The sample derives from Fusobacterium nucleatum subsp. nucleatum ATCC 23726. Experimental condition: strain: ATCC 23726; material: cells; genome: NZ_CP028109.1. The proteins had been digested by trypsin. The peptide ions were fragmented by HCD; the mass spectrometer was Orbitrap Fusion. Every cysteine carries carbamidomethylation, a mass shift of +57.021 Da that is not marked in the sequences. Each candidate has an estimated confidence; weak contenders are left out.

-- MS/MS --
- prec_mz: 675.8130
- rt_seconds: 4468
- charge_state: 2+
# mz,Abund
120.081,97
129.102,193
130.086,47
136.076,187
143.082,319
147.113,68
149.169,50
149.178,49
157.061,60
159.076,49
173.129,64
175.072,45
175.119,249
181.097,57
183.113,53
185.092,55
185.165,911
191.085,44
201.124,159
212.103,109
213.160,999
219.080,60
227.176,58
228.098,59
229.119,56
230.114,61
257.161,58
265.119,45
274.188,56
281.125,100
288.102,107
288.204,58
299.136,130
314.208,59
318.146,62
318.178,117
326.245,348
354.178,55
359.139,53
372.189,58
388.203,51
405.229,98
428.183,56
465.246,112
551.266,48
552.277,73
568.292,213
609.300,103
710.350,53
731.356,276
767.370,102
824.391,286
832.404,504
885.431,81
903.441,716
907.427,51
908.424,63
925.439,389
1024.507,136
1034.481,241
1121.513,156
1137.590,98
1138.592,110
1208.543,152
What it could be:
1) AASSMATYYMVR (confidence 0.99)
Modified residues: none; Theoretical neutral mass: 1349.6108 Da; Precursor mass error: +0.5 ppm; Share of listed intensity explained: 39%; Bonds covered: 10 of 11; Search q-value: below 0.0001; Protein's organism: Fusobacterium nucleatum
Peak labels: 136.076 [Y immonium], 143.082 [b2], 175.119 [y1], 212.103 [b3-H2O], 230.114 [b3], 257.161 [y2-NH3], 274.188 [y2], 299.136 [b4-H2O], 388.203 [y3-NH3], 405.229 [y3], 428.183 [internal TYY], 551.266 [y4-NH3], 568.292 [y4], 731.356 [y5], 832.404 [y6], 885.431 [y7-H2O], 903.441 [y7], 1034.481 [y8], 1121.513 [y9], 1208.543 [y10]